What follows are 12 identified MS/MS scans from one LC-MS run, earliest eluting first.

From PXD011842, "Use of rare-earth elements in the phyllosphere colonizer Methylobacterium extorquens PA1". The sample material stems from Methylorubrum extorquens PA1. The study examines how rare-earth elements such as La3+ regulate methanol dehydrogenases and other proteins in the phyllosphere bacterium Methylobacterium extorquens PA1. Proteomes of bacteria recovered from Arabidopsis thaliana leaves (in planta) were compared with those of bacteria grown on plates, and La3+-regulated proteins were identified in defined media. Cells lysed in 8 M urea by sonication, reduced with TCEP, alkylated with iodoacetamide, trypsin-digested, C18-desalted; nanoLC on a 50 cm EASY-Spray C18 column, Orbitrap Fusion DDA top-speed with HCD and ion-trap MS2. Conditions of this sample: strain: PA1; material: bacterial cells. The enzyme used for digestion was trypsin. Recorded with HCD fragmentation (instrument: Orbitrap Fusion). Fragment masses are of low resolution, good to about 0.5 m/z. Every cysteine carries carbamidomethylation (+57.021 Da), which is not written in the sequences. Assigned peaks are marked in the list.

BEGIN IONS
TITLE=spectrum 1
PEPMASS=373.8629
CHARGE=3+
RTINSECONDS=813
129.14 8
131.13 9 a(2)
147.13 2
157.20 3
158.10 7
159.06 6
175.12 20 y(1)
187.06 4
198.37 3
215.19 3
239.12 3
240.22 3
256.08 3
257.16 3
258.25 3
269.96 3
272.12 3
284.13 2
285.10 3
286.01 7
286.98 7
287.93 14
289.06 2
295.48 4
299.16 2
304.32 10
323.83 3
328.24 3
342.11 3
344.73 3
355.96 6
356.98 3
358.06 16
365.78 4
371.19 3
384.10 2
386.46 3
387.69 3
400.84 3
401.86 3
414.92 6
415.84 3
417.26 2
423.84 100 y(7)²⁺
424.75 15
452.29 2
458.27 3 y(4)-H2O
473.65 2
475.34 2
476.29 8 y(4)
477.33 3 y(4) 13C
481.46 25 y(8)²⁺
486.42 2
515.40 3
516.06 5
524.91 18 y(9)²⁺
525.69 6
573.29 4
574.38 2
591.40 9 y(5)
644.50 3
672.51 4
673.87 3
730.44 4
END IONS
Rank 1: ASDVRDTSLR
Confidence: 0.99
PTMs: none | Mass error: -1.0 ppm | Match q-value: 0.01 | Residues whose order the peaks leave open: V4-R5, T7-L9

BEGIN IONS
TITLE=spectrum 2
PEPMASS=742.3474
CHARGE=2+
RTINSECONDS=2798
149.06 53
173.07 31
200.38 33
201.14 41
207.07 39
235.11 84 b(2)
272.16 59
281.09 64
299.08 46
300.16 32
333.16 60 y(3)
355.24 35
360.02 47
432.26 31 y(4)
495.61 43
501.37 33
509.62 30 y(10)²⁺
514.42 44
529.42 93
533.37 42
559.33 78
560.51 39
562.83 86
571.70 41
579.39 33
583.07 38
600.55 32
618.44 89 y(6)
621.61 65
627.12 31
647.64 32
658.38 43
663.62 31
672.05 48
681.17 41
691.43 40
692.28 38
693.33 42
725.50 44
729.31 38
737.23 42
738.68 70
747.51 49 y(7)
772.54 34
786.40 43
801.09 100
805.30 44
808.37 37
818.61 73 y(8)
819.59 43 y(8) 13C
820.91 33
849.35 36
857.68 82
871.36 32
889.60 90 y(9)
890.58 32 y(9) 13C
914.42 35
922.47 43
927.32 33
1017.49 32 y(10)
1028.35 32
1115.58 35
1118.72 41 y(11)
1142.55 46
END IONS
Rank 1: AYMTQAAEDAVSAR
Confidence: 0.99
PTMs: none | Mass error: +2.0 ppm | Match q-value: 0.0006 | Residues whose order the peaks leave open: A1-Y2, D9-A10, S12-R14

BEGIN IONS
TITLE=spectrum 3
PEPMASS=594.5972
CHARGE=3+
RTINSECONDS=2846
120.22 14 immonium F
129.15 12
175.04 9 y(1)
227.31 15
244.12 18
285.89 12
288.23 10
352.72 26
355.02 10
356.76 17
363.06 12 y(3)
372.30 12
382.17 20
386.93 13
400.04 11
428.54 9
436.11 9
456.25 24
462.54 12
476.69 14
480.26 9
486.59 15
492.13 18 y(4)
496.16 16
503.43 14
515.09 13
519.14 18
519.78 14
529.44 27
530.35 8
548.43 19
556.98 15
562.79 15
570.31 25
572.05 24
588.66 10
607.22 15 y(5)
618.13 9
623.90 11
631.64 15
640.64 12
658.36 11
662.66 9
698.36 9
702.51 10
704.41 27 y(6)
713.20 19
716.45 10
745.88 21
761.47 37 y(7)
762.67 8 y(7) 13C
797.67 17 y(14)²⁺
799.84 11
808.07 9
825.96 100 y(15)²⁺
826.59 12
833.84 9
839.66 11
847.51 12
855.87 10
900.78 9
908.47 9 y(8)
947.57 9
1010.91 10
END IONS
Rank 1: MGAERPMTFGPDEMGR
Confidence: 0.99
PTMs: none | Mass error: +0.2 ppm | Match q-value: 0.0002 | Residues whose order the peaks leave open: A3-T8, M14-G15

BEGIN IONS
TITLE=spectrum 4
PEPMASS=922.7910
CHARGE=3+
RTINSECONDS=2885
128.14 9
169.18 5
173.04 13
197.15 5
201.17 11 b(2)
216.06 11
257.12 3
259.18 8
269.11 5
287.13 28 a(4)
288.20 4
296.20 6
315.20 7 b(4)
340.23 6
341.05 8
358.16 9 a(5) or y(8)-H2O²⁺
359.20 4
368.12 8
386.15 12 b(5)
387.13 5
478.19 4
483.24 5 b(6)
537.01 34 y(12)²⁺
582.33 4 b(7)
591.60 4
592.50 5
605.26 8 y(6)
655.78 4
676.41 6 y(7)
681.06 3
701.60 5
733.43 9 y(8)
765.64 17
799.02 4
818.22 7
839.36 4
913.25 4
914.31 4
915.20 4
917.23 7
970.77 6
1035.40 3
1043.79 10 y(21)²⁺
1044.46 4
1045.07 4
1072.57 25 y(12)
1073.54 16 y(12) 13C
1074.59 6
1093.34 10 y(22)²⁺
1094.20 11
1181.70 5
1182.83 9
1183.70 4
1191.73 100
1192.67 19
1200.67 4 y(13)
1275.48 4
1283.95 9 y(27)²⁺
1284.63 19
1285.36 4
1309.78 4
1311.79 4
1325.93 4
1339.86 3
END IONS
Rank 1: VTGGAPVVFDATHSVQQPGGQGATSGGQR
Confidence: 0.90
PTMs: none | Mass error: +1.1 ppm | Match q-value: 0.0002 | Residues whose order the peaks leave open: V1-T2, F9-Q16, P18-Q21, T24-R29

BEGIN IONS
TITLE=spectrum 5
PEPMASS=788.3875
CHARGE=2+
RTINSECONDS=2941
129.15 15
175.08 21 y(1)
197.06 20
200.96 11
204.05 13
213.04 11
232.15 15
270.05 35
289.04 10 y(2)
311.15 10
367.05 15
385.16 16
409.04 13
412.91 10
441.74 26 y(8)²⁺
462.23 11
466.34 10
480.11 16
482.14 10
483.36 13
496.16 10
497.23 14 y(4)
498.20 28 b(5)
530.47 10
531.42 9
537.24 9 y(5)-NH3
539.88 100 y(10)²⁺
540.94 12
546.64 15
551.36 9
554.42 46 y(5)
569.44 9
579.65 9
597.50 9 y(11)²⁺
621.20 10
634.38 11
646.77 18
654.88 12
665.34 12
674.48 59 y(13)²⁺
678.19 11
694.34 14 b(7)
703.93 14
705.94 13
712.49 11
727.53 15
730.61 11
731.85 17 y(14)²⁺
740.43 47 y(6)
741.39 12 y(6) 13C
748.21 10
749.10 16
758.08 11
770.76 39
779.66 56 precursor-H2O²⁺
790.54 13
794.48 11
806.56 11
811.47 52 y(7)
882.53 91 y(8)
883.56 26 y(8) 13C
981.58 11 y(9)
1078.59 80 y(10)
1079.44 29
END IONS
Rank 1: IDGPDPVAAWGAHNR
Confidence: 0.99
PTMs: none | Mass error: +0.9 ppm | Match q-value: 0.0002 | Residues whose order the peaks leave open: G3-P4, A12-H13

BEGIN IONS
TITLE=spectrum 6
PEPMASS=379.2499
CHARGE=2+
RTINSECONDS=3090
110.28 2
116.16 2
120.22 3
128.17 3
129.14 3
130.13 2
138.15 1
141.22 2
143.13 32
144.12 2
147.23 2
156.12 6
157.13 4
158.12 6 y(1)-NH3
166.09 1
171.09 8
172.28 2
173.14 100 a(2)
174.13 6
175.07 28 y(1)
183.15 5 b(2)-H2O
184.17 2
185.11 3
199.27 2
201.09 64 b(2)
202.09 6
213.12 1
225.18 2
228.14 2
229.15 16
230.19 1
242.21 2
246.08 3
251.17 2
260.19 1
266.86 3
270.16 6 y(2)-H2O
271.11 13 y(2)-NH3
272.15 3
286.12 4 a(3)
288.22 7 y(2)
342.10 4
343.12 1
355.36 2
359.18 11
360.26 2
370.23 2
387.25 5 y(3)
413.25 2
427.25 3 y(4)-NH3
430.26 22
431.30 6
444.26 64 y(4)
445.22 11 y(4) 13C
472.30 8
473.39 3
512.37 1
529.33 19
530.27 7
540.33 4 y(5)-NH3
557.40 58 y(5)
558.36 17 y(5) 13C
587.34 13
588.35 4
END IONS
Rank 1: SLIGVLR
Confidence: 0.99
PTMs: none | Mass error: -0.7 ppm | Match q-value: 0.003 | Residues whose order the peaks leave open: S1-L2

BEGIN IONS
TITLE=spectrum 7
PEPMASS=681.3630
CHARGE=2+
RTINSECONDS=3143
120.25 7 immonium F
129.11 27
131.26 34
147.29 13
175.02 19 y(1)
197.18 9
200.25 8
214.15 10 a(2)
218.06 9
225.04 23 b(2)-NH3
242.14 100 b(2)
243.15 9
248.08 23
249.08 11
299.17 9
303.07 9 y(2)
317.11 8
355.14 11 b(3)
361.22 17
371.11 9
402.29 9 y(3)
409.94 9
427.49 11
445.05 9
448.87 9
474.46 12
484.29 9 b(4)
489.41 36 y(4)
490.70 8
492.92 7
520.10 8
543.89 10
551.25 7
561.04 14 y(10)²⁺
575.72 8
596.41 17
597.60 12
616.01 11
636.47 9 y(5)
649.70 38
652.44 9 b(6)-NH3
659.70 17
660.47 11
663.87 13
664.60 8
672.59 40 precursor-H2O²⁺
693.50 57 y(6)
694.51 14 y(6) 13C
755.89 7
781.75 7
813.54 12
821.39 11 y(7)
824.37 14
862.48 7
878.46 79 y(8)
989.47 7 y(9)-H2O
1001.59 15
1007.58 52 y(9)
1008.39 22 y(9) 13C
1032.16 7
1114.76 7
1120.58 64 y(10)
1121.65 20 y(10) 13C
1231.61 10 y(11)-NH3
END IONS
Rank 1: LQLEGQGFSVQR
Confidence: 0.99
PTMs: none | Mass error: +1.1 ppm | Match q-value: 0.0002 | Residues whose order the peaks leave open: L1-Q2

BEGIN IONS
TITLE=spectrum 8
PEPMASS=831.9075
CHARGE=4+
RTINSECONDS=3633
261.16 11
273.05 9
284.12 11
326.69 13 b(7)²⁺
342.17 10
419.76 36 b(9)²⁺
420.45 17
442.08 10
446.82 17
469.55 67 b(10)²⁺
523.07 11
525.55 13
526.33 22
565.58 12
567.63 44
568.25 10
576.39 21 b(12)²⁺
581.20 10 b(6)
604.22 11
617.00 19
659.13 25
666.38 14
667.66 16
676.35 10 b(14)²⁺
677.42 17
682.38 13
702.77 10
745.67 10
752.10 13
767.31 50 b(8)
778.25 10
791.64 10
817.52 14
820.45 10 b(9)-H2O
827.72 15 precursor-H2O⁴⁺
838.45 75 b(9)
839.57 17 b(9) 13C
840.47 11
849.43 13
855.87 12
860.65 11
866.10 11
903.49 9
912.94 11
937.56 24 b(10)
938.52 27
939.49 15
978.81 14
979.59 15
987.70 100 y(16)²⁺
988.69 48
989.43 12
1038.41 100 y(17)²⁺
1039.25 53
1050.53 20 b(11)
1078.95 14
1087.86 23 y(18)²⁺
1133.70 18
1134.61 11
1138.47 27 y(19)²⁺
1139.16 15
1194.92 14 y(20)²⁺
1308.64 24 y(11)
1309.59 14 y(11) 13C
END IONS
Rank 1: HAESVGADAVLTVTPYYNKPTQEGMYAHFK
Confidence: 0.90
PTMs: none | Mass error: +2.6 ppm | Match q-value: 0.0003 | Residues whose order the peaks leave open: H1-G6, P15-K19, P20-K30

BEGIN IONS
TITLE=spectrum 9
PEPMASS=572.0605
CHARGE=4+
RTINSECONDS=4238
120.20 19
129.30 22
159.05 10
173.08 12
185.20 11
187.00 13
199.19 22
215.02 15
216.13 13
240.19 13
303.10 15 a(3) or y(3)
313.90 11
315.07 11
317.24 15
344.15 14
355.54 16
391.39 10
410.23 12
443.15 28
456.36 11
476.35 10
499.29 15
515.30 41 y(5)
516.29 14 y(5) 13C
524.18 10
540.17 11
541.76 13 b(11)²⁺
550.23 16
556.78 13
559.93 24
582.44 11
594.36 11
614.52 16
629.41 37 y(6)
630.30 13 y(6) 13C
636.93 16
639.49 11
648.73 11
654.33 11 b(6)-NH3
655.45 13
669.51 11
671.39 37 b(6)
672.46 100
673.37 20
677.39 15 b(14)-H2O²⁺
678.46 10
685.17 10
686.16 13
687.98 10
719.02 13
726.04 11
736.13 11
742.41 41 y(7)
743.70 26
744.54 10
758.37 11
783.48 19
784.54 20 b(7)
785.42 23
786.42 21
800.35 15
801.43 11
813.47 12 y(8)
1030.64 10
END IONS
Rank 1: TNDKLVILGGAMGTTALNPDGVK
Confidence: 0.90
PTMs: none | Mass error: +1.4 ppm | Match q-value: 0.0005 | Residues whose order the peaks leave open: T1-V6, L8-A11, M12-T15, P19-K23

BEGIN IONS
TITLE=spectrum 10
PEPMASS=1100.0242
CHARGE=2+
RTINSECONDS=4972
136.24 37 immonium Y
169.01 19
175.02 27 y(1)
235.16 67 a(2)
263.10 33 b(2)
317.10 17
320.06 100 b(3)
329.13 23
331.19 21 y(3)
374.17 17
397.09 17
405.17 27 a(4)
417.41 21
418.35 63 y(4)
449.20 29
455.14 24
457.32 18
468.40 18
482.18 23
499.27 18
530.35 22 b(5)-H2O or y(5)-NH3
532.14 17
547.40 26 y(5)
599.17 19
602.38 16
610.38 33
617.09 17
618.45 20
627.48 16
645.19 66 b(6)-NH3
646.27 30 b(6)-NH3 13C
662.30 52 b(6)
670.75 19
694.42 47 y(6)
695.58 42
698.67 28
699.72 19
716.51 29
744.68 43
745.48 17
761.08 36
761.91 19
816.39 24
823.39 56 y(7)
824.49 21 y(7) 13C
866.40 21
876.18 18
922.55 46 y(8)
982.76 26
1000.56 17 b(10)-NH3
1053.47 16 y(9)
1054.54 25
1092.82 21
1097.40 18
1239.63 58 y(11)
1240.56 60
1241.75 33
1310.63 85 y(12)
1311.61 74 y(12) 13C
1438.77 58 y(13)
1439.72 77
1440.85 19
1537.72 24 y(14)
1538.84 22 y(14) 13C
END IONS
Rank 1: VYGLDNVQAGEMVEFESGVR
Confidence: 0.99
PTMs: none | Mass error: +1.1 ppm | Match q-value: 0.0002 | Residues whose order the peaks leave open: V1-Y2, L4-N6, G10-E11, G18-V19

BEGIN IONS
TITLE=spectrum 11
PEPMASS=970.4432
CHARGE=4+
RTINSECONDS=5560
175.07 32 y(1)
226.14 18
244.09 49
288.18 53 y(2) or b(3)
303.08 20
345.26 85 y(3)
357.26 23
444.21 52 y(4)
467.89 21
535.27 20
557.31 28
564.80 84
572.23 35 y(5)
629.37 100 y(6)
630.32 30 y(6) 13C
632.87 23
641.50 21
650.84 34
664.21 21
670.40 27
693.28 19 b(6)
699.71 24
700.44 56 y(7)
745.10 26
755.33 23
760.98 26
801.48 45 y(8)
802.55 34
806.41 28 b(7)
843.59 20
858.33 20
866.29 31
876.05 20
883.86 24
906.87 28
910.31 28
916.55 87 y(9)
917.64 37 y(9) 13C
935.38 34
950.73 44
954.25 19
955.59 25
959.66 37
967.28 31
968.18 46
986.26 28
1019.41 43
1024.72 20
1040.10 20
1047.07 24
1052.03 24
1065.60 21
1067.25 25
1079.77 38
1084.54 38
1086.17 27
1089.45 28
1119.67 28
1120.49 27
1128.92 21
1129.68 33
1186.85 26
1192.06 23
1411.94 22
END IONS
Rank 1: GVMELYISDHPLDCLTCAANGDCELQDTAGQVGLR
Confidence: 0.90
PTMs: only the fixed ones | Mass error: +1.5 ppm | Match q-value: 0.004 | Residues whose order the peaks leave open: G1-Y6, S8-Q26, G33-L34

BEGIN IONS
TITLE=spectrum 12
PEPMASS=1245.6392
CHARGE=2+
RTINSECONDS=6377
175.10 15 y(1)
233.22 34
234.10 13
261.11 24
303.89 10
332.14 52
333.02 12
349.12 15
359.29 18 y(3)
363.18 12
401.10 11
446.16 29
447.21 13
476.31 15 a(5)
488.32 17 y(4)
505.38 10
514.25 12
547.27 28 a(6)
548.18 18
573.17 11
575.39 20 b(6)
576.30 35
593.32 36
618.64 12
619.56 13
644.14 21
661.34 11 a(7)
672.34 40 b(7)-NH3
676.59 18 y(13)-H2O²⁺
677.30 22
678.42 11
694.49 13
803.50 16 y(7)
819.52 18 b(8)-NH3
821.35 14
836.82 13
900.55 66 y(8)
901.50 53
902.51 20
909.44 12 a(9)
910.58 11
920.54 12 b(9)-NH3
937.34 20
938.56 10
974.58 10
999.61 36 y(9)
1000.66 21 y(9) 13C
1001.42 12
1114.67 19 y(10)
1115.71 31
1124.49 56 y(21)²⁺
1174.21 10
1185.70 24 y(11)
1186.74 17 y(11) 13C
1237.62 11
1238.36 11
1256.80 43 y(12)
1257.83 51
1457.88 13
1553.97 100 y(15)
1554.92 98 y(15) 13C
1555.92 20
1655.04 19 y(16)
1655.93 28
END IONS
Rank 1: SGVPYANFTPSIAADVPALMELAR
Confidence: 0.99
PTMs: none | Mass error: +0.6 ppm | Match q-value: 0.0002 | Residues whose order the peaks leave open: S1-V3, P4-A6, N7-F8, P10-I12, A18-M20, L22-A23